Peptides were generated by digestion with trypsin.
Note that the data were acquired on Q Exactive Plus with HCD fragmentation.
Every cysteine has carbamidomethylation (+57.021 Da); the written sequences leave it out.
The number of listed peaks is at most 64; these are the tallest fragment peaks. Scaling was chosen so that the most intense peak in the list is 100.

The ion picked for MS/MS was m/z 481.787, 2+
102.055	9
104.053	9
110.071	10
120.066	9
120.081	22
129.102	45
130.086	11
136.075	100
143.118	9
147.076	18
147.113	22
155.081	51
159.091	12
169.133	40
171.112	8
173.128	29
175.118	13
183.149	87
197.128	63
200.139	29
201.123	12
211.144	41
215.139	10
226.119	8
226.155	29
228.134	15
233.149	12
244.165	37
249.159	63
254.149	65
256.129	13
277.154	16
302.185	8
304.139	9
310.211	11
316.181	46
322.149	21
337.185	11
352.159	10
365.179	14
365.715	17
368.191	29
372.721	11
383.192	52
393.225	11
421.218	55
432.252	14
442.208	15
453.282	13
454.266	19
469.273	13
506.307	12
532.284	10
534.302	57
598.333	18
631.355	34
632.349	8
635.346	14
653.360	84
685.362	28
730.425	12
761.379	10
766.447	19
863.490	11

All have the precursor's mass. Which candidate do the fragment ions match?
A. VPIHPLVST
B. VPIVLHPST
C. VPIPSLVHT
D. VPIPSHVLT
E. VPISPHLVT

Result: D, VPIPSHVLT.

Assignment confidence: 99%
Ions assigned: 102.055: y1-H2O, 110.071: imm H, 120.066: y1, 169.133: a2, 197.128: b2, 215.139: y2-H2O, 233.149: y2, 304.139: int. PSH-H2O, 310.211: b3, 316.181: b6^2, 322.149: int. PSH, 365.715: b7^2, 421.218: int. PSHV, 432.252: y8^2, 469.273: y4, 532.284: int. PIPSH, 534.302: int. PSHVL, 631.355: b6, 635.346: y6-H2O, 653.360: y6, 730.425: b7, 766.447: y7, 863.490: y8